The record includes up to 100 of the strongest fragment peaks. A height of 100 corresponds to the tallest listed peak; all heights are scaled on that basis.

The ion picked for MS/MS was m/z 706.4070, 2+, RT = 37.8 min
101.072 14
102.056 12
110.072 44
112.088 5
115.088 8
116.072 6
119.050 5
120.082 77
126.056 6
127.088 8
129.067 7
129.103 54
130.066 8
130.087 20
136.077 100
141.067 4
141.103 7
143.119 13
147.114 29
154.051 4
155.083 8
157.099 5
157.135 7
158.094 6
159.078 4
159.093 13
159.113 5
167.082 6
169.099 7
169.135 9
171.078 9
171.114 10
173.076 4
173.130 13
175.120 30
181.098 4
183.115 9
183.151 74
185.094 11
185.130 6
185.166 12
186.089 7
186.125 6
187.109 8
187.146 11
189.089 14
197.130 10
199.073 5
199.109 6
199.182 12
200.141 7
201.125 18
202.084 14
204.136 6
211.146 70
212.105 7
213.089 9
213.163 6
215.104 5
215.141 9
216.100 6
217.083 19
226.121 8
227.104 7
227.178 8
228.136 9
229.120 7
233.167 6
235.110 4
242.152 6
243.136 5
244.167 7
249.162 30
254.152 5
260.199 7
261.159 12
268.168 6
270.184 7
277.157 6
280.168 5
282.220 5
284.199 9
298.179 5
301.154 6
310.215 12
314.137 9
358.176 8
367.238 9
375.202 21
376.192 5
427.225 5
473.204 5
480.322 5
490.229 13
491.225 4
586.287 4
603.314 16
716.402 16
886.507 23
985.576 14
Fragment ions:
mz,ion
147.114,y1
204.136,y2
261.159,y3
375.202,y4
490.229,y5
603.314,y6
716.402,y7
886.507,y9
985.576,y10
217.083,b2
314.137,b3
427.225,b4
129.103,y1-H2O
130.087,y1-NH3
186.125,y2-H2O
187.109,y2-NH3
358.176,y4-NH3
473.204,y5-NH3
586.287,y6-NH3
199.073,b2-H2O
189.089,a2
102.056,immonium E
Suggested sequence: SEPLVGIILDNGGK
Posterior probability: 99%
Could also be: nothing close
Modifications: none
Molecular formula: C62H106N16O21
Monoisotopic mass: 1410.7718 Da
Observed mass: 1410.799 Da
Order not fixed by the main ion series: S1-E2, G6-I7

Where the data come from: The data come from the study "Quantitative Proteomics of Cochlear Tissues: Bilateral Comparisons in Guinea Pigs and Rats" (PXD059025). The study's record names Rattus norvegicus and Cavia porcellus. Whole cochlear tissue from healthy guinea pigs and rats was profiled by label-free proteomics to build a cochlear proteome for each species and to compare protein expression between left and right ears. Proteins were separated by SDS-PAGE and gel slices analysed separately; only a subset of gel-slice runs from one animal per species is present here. Sample conditions: run type: fraction series; material: cochlea (whole tissue); health: healthy; extract: SDS-PAGE in-gel trypsin digest; fraction: gel slice 2. The peptides result from digestion with trypsin. Setup: Q Exactive, HCD.